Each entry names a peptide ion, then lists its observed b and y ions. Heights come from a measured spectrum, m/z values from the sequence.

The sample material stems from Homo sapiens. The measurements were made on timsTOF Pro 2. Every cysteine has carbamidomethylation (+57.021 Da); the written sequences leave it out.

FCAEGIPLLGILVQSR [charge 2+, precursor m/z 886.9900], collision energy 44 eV
308.106: I = 100.0 <b_2>
565.208: I = 59.5 <b_5>
678.292: I = 96.8 <b_6>
885.552: I = 57.1 <y_8>
888.428: I = 88.1 <b_8>
1095.688: I = 82.5 <y_10>
1265.794: I = 41.3 <y_12>

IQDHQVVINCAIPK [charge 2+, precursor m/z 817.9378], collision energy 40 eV
242.150: I = 47.6 <b_2>
244.166: I = 69.0 <y_2>
357.250: I = 47.2 <y_3>
494.236: I = 39.3 <b_4>
588.317: I = 27.0 <y_5>
622.294: I = 100.0 <b_5>
702.360: I = 39.7 <y_6>
721.363: I = 51.2 <b_6>
815.444: I = 62.7 <y_7>
820.431: I = 48.4 <b_7>
914.513: I = 42.1 <y_8>
933.515: I = 44.8 <b_8>
1013.581: I = 48.0 <y_9>
1047.558: I = 22.2 <b_9>
1141.640: I = 25.8 <y_10>
1278.626: I = 21.0 <b_11>
1278.699: I = 8.7 <y_11>
1391.710: I = 23.4 <b_12>
1393.726: I = 29.4 <y_12>

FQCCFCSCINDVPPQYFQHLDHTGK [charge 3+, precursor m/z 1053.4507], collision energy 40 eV
276.134: I = 28.8 <b_2>
436.165: I = 40.6 <b_3>
735.860: I = 89.4 <y_12++>
743.264: I = 63.5 <b_5>
784.386: I = 83.5 <y_13++>
807.411: I = 31.8 <y_7>
833.920: I = 72.4 <y_14++>
935.469: I = 38.8 <y_8>
1004.997: I = 54.1 <y_17++>
1082.538: I = 100.0 <y_9>
1208.544: I = 51.8 <y_20++>
1245.601: I = 51.8 <y_10>
1362.094: I = 75.3 <y_22++>

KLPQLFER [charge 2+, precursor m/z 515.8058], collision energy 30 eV
304.162: I = 17.7 <y_2>
451.230: I = 17.4 <y_3>
564.314: I = 68.1 <y_4>
692.373: I = 65.9 <y_5>
789.425: I = 100.0 <y_6>
902.509: I = 10.6 <y_7>

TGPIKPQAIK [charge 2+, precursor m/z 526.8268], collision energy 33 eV
256.129: I = 37.6 <b_3>
331.234: I = 27.4 <y_3>
459.293: I = 41.1 <y_4>
556.345: I = 100.0 <y_5>
684.440: I = 41.1 <y_6>
722.420: I = 9.5 <b_7>
793.457: I = 84.4 <b_8>
797.524: I = 13.7 <y_7>
894.577: I = 32.3 <y_8>
906.541: I = 33.5 <b_9>

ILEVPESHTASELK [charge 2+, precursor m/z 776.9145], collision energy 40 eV
356.218: I = 100.0 <b_3>
547.309: I = 28.0 <y_5>
552.339: I = 52.8 <b_5>
648.356: I = 58.4 <y_6>
768.414: I = 99.4 <b_7>
785.415: I = 57.1 <y_7>
872.447: I = 78.9 <y_8>
1001.490: I = 72.1 <y_9>
1098.543: I = 95.7 <y_10>
1293.632: I = 31.1 <b_12>
1326.654: I = 5.6 <y_12>

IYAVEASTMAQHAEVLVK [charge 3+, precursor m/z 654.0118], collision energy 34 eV
277.155: I = 30.3 <b_2>
348.192: I = 42.8 <b_3>
359.265: I = 100.0 <y_3>
458.334: I = 59.1 <y_4>
497.788: I = 64.4 <y_9++>
613.832: I = 55.3 <y_11++>
657.348: I = 45.7 <y_12++>
658.413: I = 46.1 <y_6>
687.330: I = 46.6 <b_13++>
692.866: I = 61.0 <y_13++>
757.388: I = 54.8 <y_14++>
795.472: I = 59.6 <y_7>
806.922: I = 55.8 <y_15++>
842.440: I = 4.3 <y_16++>
923.531: I = 22.1 <y_8>
923.972: I = 48.6 <y_17++>
994.568: I = 37.0 <y_9>
1037.497: I = 51.5 <b_10>
1125.609: I = 28.9 <y_10>
1226.656: I = 32.2 <y_11>
1313.688: I = 47.1 <y_12>
1384.725: I = 16.3 <y_13>

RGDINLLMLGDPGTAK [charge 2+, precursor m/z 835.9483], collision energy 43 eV
319.198: I = 50.3 <y_3>
329.157: I = 60.4 <b_3>
376.219: I = 32.5 <y_4>
473.272: I = 95.8 <y_5>
556.284: I = 60.9 <b_5>
588.299: I = 45.6 <y_6>
645.320: I = 69.8 <y_7>
669.368: I = 86.4 <b_6>
758.404: I = 24.9 <y_8>
782.452: I = 52.1 <b_7>
889.445: I = 100.0 <y_9>
913.492: I = 59.8 <b_8>
1026.576: I = 54.4 <b_9>
1083.598: I = 30.2 <b_10>
1198.625: I = 98.2 <b_11>

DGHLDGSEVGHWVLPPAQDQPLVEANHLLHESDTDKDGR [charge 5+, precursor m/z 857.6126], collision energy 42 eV
232.140: I = 55.4 <y_2>
310.115: I = 69.3 <b_3>
423.199: I = 26.6 <b_4>
475.262: I = 50.8 <y_4>
538.226: I = 23.8 <b_5>
552.739: I = 77.3 <b_11++>
580.252: I = 32.8 <y_10++>
590.289: I = 14.1 <y_5>
595.247: I = 23.6 <b_6>
645.779: I = 64.5 <b_12++>
682.279: I = 19.4 <b_7>
691.337: I = 31.9 <y_6>
693.336: I = 27.7 <y_12++>
695.313: I = 61.2 <b_13++>
751.855: I = 84.8 <b_14++>
761.866: I = 14.8 <y_13++>
800.381: I = 59.8 <b_15++>
806.364: I = 20.6 <y_7>
811.322: I = 20.8 <b_8>
818.887: I = 26.8 <y_14++>
848.908: I = 46.9 <b_16++>
854.406: I = 44.1 <y_15++>
884.426: I = 43.4 <b_17++>
893.396: I = 20.1 <y_8>
910.390: I = 18.2 <b_9>
918.927: I = 43.7 <y_16++>
948.455: I = 25.9 <b_18++>
967.412: I = 19.6 <b_10>
968.461: I = 52.6 <y_17++>
1005.969: I = 18.5 <b_19++>
1022.439: I = 15.2 <y_9>
1025.003: I = 25.4 <y_18++>
1069.998: I = 21.9 <b_20++>
1073.530: I = 100.0 <y_19++>
1104.470: I = 19.9 <b_11>
1118.525: I = 14.8 <b_21++>
1137.559: I = 40.4 <y_20++>
1159.497: I = 16.4 <y_10>
1195.073: I = 32.1 <y_21++>
1224.601: I = 15.9 <b_23++>
1272.582: I = 10.2 <y_11>
1389.618: I = 16.4 <b_13>
1502.702: I = 11.1 <b_14>

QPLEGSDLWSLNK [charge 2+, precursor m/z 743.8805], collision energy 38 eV
374.240: I = 38.3 <y_3>
461.272: I = 100.0 <y_4>
468.245: I = 53.9 <b_4>
647.351: I = 50.9 <y_5>
760.435: I = 57.5 <y_6>
875.462: I = 57.5 <y_7>
962.494: I = 50.9 <y_8>
1019.516: I = 56.9 <y_9>
1261.642: I = 35.9 <y_11>

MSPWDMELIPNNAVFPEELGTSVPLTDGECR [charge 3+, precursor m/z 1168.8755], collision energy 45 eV
521.214: I = 100.0 <y_4>
737.288: I = 38.6 <y_6>
748.279: I = 16.9 <b_6>
877.322: I = 31.7 <b_7>
880.412: I = 62.5 <y_16++>
947.425: I = 41.8 <y_8>
953.946: I = 48.7 <y_17++>
990.406: I = 43.4 <b_8>
1046.494: I = 21.7 <y_9>
1096.020: I = 57.7 <y_20++>
1103.490: I = 29.6 <b_9>
1133.526: I = 24.3 <y_10>
1201.568: I = 11.6 <y_22++>
1258.110: I = 27.5 <y_23++>
1291.595: I = 13.8 <y_12>
1533.721: I = 42.8 <y_14>

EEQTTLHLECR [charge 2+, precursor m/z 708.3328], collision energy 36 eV
335.150: I = 51.5 <y_2>
464.192: I = 100.0 <y_3>
577.276: I = 77.8 <y_4>
827.419: I = 54.5 <y_6>
1029.515: I = 56.3 <y_8>
1157.573: I = 5.4 <y_9>

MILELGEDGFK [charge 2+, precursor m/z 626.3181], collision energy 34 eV
245.132: I = 32.6 <b_2>
294.181: I = 38.0 <y_2>
351.203: I = 33.7 <y_3>
466.230: I = 20.4 <y_4>
487.258: I = 59.5 <b_4>
595.272: I = 22.9 <y_5>
652.294: I = 59.5 <y_6>
765.378: I = 61.7 <y_7>
894.420: I = 40.5 <y_8>
901.434: I = 22.6 <b_8>
1007.504: I = 100.0 <y_9>
1120.589: I = 22.2 <y_10>